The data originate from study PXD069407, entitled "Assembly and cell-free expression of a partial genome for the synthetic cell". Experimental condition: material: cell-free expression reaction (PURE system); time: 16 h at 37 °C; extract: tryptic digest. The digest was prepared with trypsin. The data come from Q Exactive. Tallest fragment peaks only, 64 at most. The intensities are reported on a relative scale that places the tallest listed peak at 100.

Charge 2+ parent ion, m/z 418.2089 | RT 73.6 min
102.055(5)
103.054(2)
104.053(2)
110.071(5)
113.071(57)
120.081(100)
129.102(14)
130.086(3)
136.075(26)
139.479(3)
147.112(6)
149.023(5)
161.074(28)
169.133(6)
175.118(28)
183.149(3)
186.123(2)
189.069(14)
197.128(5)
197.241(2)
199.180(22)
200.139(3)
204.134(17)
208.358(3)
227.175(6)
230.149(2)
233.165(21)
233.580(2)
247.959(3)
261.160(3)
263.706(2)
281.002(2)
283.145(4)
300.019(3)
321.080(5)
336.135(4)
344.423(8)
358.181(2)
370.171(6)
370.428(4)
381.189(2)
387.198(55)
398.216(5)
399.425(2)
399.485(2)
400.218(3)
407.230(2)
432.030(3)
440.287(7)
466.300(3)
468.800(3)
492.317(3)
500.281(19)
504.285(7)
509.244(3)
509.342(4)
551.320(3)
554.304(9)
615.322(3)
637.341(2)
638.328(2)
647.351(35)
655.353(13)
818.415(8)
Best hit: GMFLPDR - highly likely, 90%
PTMs: none; Elemental formula: C37H58N10O10S; Monoisotopic mass: 834.4058 Da; Precursor error: -3.1 ppm
Explained peaks:
102.055(5) "unassigned"
103.054(2) "unassigned"
104.053(2) "immonium M"
110.071(5) "unassigned"
113.071(57) "unassigned"
120.081(100) "immonium F"
129.102(14) "unassigned"
130.086(3) "unassigned"
136.075(26) "unassigned"
139.479(3) "unassigned"
147.112(6) "unassigned"
149.023(5) "unassigned"
161.074(28) "a2"
169.133(6) "unassigned"
175.118(28) "y1"
183.149(3) "unassigned"
186.123(2) "unassigned"
189.069(14) "b2"
197.128(5) "unassigned"
197.241(2) "unassigned"
199.180(22) "unassigned"
200.139(3) "unassigned"
204.134(17) "unassigned"
208.358(3) "unassigned"
227.175(6) "unassigned"
230.149(2) "unassigned"
233.165(21) "internal FL-CO"
233.580(2) "unassigned"
247.959(3) "unassigned"
261.160(3) "internal FL"
263.706(2) "unassigned"
281.002(2) "unassigned"
283.145(4) "unassigned"
300.019(3) "unassigned"
321.080(5) "unassigned"
336.135(4) "b3"
344.423(8) "unassigned"
358.181(2) "unassigned"
370.171(6) "y3-NH3"
370.428(4) "unassigned"
381.189(2) "y6-NH3++"
387.198(55) "y3"
398.216(5) "unassigned"
399.425(2) "unassigned"
399.485(2) "unassigned"
400.218(3) "unassigned"
407.230(2) "unassigned"
432.030(3) "unassigned"
440.287(7) "unassigned"
466.300(3) "unassigned"
468.800(3) "unassigned"
492.317(3) "unassigned"
500.281(19) "y4"
504.285(7) "unassigned"
509.244(3) "unassigned"
509.342(4) "unassigned"
551.320(3) "unassigned"
554.304(9) "unassigned"
615.322(3) "unassigned"
637.341(2) "unassigned"
638.328(2) "unassigned"
647.351(35) "y5"
655.353(13) "unassigned"
818.415(8) "unassigned"